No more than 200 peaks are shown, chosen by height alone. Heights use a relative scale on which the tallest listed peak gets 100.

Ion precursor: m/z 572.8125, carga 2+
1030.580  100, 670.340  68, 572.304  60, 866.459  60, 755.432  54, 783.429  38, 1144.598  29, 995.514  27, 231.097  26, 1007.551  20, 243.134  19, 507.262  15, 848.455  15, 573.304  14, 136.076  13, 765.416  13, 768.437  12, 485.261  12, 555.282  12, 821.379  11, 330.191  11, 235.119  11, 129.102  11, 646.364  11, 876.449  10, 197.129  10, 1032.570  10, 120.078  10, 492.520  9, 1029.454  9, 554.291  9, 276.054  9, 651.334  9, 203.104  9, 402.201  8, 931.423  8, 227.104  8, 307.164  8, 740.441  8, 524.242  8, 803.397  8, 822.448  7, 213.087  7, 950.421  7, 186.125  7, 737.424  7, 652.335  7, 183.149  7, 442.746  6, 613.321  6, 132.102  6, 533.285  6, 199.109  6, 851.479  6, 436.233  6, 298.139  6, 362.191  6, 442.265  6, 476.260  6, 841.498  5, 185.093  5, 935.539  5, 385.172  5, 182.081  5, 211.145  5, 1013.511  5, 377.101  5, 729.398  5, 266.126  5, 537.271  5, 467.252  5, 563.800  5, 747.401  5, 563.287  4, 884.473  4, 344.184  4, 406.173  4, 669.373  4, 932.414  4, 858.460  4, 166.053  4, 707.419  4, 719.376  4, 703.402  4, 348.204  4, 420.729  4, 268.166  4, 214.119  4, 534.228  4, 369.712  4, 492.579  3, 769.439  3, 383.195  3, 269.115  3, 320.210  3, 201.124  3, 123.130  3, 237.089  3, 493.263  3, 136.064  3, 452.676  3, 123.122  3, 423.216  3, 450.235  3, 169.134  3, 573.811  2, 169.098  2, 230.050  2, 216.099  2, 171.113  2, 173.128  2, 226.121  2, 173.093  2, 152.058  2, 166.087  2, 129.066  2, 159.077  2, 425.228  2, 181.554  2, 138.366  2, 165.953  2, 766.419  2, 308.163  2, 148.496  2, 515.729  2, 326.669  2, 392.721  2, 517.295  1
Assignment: HPIHQGITEL (confidence 99%)
Chemical formula: C51H81N15O15 | Precursor mass error: +5.9 ppm | Matched intensity: 38% | Backbone bonds with an ion: 9 of 9 | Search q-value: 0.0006 | From protein: Kinetochore-associated protein DSN1 homolog (DSN1, Q9H410) | Measured neutral mass: 1143.610 Da | Order taken from the database: none
Fragment ions: y1 at 132.102 | b2 at 235.119 | y2-H2O at 243.134 | b5^2 at 307.164 | a3 at 320.210 | b6-H2O^2 at 326.669 | b3-H2O at 330.191 | y3-H2O at 344.184 | b3 at 348.204 | y3 at 362.191 | internal IHQG at 436.233 | b8^2 at 442.746 | b4-H2O at 467.252 | internal PIHQ at 476.260 | b4 at 485.261 | b9^2 at 507.262 | internal PIHQG at 533.285 | p-H2O^2 at 563.800 | b5 at 613.321 | internal PIHQGI at 646.364 | b6 at 670.340 | a7 at 755.432 | b7-H2O at 765.416 | b7-H2O M+1 at 766.419 | b7 at 783.429 | b8-H2O at 866.459 | b8 at 884.473 | b9-H2O at 995.514 | y9 at 1007.551 | b9 at 1013.511

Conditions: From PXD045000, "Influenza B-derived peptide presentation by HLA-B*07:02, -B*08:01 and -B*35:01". Biological source: Homo sapiens. Conditions of this sample: strain: C1R.B*35:01; material: B-lymphoblastoid cells; genotype: transfected with HLA-B*35:01; treatment: uninfected; extract: HLA class I peptides immunopurified with W6/32 antibody; fraction: pool 5. The peptides went into the measurement without being digested by a protease. Acquisition was done on Q Exactive.